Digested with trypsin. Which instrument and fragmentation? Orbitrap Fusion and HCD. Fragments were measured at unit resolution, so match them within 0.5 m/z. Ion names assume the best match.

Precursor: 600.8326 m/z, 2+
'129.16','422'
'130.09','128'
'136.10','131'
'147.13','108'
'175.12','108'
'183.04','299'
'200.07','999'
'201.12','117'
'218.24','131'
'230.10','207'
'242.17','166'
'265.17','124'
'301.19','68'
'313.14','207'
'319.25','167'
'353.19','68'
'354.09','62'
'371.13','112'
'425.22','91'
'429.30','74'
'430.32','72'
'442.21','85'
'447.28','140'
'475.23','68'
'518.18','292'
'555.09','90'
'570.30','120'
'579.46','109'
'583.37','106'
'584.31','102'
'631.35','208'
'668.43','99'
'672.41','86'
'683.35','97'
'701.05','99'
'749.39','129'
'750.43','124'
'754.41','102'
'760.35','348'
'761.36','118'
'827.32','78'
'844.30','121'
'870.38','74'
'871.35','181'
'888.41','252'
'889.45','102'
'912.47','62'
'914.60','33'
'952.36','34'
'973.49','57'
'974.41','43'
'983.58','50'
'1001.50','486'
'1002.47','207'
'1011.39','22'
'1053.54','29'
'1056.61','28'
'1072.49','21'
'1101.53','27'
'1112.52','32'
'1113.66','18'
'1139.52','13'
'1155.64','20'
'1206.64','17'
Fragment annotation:
- y2+ +KA, 218.24
- y3+ +T, 319.25
- y4+ +Q, 447.28
- y5+ +A, 518.18
- y6+ +I, 631.35
- y7+ +E, 760.35
- y8+ +Q, 888.41
- y9+ +L, 1001.50
- b2+ +AQ, 200.07
- b3+ +L, 313.14
- b5+ +QE, 570.30
- b6+ +I, 683.35
- b7+ +A, 754.41
- y3-H2O+, 301.19
- y4-H2O+, 429.30
- y8-H2O+, 870.38
- y10-NH3+, 1112.52
- b2-NH3+, 183.04
- y7+ 13C, 761.36
- y8+ 13C, 889.45
- y9+ 13C, 1002.47
- y10-NH3+ 13C, 1113.66
Putative peptide: AQLQEIAQTKA
Posterior probability: 99%
Molecular formula: C51H89N15O18
Calculated mass: 1199.6510 Da
Precursor error: -0.3 ppm
Bond coverage: 8 of 10
Neutral mass: 1199.651 Da
Termini: one end was not made by the enzyme